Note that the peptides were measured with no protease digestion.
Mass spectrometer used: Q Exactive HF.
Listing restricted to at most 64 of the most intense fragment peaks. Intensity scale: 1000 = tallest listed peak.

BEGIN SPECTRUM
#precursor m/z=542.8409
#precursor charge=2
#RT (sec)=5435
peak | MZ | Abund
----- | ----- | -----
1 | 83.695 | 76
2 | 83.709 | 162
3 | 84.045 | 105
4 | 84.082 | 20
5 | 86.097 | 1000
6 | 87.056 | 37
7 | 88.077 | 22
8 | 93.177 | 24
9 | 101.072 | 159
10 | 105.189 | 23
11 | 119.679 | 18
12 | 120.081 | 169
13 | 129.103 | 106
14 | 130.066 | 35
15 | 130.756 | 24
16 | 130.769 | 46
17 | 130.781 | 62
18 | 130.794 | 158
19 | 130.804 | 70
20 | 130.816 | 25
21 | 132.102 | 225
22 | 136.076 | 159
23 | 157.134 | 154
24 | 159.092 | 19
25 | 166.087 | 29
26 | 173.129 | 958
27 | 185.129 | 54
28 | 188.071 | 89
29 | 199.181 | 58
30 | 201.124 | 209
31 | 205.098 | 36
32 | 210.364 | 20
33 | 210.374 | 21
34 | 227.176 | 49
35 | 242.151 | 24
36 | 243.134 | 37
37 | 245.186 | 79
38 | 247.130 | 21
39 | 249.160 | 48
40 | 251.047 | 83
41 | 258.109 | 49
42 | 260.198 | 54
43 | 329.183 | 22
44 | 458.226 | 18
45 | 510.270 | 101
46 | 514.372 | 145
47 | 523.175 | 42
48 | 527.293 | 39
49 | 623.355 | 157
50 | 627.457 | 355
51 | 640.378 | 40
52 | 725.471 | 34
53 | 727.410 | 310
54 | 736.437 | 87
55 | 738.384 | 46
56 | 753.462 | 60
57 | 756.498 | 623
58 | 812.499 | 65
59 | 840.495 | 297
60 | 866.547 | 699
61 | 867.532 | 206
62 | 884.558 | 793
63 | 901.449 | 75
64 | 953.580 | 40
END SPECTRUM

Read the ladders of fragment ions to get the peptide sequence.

A neutral mass of 1083.667 Da follows from the precursor at m/z 542.8409 with charge 2+.

Starting from water plus a proton (19.018), the y series reads from the C-terminus:
y1 132.102: +113.084 = L/I
y2 245.186: +113.084 = L/I
y4 514.372: +269.186 = a gap (could be L/I + R, in either order)
y5 627.457: +113.085 = L/I
y6 756.498: +129.041 = E
y7 884.558: +128.060 = Q
From the last y ion to the whole peptide (MH+): 200.12 = a gap (could be L/I + S, or T + V, in either order)

b ladder as read from the N-terminus, with a proton (1.007) as the base:
b2 201.124: +200.117 = a gap (could be L/I + S, or T + V, in either order)
b3 329.183: +128.059 = Q
b4 458.226: +129.043 = E
b6 727.410: +269.184 = a gap (could be L/I + R, in either order)
b7 840.495: +113.085 = L/I
b8 953.580: +113.085 = L/I
MH+ minus water minus the last b ion: 113.08 = L/I

Joining the ladders at b 727.410 and y 514.372: 156.10 = R

These steps get as far as [200.117 Da]QELRLLL, leaving the gaps open. I and L are not distinguished.

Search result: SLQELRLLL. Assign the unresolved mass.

SL accounts for the 200.117 gap (calc. 200.116).
The whole peptide comes to 1083.665 Da, against 1083.667 measured.

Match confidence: 99%
Peaks accounted for: 86.097 (L/I immonium), 173.129 (a2), 884.558 (y7), 866.547 (y7-H2O), 756.498 (y6), 627.457 (y5), 727.410 (b6), 840.495 (b7), 132.102 (y1), 201.124 (b2), 867.532 (y7-NH3), 101.072 (Q immonium), 514.372 (y4), 84.045 (E-H2O immonium), 245.186 (y2), 812.499 (a7), 258.109 (int(QE)), 227.176 (y2-H2O), 953.580 (b8), 527.293 (int(QELR)), 243.134 (int(EL)), 242.151 (int(LQ)), 329.183 (b3), 458.226 (b4)